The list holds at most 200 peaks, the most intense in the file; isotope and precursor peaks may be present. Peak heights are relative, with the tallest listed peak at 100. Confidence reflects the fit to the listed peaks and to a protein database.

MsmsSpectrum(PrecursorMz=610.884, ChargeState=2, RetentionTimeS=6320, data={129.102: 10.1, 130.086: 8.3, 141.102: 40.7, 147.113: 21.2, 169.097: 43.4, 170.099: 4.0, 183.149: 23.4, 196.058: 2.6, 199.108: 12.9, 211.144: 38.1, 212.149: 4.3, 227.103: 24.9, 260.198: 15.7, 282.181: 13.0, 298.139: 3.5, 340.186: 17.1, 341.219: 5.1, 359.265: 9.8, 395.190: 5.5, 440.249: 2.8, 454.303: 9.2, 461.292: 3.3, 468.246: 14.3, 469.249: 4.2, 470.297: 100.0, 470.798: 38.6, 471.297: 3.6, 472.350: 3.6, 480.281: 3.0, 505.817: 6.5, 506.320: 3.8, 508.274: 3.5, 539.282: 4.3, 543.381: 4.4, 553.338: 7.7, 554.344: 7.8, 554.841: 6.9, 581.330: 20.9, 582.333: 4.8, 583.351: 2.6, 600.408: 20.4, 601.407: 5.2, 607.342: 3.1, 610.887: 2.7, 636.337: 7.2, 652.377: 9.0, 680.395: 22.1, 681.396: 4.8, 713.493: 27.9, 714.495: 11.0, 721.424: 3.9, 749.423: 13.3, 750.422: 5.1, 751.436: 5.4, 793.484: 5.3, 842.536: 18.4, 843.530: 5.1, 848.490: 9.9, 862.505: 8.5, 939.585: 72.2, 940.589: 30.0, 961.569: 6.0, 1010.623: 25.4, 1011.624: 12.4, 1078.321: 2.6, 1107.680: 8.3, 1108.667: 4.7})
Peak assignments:
129.102,y1-H2O
130.086,y1-NH3
141.102,internal PA-CO
147.113,y1
169.097,internal PA
170.099,internal PA iso1
183.149,a2
199.108,internal PE-CO
211.144,b2
212.149,b2 iso1
227.103,internal PE
260.198,y2
282.181,b3
298.139,internal APE
340.186,internal PEL
341.219,internal GAIV
359.265,y3
395.190,internal PAPE
461.292,y9-H2O^2
468.246,internal PELGA
469.249,internal PELGA iso1
470.297,y9^2
470.798,y9^2 iso1
471.297,y9^2 iso2
472.350,y4
480.281,a5
505.817,y10^2
506.320,y10^2 iso1
508.274,b5
543.381,y5
554.344,y11^2
554.841,y11^2 iso1
581.330,internal PELGAI
582.333,internal PELGAI iso1
600.408,y6
601.407,y6 iso1
610.887,precursor^2
713.493,y7
714.495,y7 iso1
721.424,a8
749.423,b8
750.422,b8 iso1
842.536,y8
862.505,b9
939.585,y9
940.589,y9 iso1
961.569,b10
1010.623,y10
1011.624,y10 iso1
1107.680,y11
Hits:
1. IPAPELGAIVIK (very strong, 99%)
PTMs: none; Formula: C58H101N13O15; Monoisotopic mass: 1219.7540 Da; Protein: Acetyl-CoA acetyltransferase (Acetoacetyl-CoA thiolase) (phaA, Q1LNN6); Protein positions: 24-35; Protein's organism: Cupriavidus metallidurans

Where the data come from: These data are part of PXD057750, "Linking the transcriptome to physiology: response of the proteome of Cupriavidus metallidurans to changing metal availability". Sample species: Cupriavidus metallidurans CH34. The sample: medium: Tris-buffered mineral salt medium with sodium gluconate. Protease for the digest: trypsin. Mass spectrometer Orbitrap Exploris 480, fragmentation HCD.